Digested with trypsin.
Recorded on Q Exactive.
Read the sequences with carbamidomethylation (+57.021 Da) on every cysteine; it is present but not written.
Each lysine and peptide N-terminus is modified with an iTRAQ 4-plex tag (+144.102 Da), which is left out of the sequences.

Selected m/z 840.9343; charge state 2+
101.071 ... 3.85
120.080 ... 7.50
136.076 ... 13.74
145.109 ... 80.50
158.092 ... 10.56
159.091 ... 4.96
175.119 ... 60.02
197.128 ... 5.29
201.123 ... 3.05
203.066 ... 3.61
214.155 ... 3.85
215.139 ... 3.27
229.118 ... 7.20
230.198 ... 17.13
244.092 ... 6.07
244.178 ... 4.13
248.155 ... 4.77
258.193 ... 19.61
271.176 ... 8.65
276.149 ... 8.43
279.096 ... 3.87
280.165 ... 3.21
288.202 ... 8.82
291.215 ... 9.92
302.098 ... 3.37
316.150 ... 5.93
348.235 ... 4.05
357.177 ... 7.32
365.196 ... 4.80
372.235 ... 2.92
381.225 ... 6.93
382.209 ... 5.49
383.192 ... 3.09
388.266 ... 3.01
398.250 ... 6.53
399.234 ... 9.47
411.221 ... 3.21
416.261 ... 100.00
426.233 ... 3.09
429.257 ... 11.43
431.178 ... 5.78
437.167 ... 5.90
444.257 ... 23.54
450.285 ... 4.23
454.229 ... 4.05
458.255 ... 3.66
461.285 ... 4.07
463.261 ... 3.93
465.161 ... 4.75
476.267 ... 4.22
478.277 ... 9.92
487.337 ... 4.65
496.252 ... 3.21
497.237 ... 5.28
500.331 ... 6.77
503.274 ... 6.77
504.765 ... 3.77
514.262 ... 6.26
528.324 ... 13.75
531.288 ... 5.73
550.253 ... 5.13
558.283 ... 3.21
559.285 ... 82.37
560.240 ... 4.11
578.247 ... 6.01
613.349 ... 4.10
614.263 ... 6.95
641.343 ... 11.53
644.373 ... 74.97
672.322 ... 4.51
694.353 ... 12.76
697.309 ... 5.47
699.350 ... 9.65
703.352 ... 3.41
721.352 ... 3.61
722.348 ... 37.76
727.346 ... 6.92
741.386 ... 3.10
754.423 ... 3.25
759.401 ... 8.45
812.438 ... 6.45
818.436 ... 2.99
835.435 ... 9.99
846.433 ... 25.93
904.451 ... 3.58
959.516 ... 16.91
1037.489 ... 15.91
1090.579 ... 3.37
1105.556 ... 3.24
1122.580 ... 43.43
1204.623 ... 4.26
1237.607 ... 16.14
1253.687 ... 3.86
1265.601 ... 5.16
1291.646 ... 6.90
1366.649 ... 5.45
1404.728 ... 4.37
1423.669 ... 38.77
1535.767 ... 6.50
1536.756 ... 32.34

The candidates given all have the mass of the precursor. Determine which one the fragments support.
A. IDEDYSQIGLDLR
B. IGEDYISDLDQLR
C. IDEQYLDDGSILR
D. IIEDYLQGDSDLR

Choice B (IGEDYISDLDQLR).

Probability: 0.99
Peak labels: 175.119 y1 | 288.202 y2 | 416.261 y3 | 531.288 y4 | 644.373 y5 | 759.401 y6 | 846.433 y7 | 959.516 y8 | 1122.580 y9 | 1237.607 y10 | 1366.649 y11 | 1423.669 y12 | 258.193 b1 | 444.257 b3 | 559.285 b4 | 722.348 b5 | 835.435 b6 | 1037.489 b8 | 1265.601 b10 | 158.092 y1-NH3 | 271.176 y2-NH3 | 398.250 y3-H2O | 399.234 y3-NH3 | 514.262 y4-NH3 | 741.386 y6-H2O | 1105.556 y9-NH3 | 904.451 b7-H2O | 230.198 a1 | 694.353 a5 | 201.123 internal IS | 203.066 internal SD | 229.118 internal DL | 244.092 internal DQ | 279.096 internal DY | 302.098 internal GED | 316.150 internal ISD | 357.177 internal LDQ | 431.178 internal SDLD | 465.161 internal GEDY | 101.071 Imm-Q | 136.076 Imm-Y | 145.109 intact tag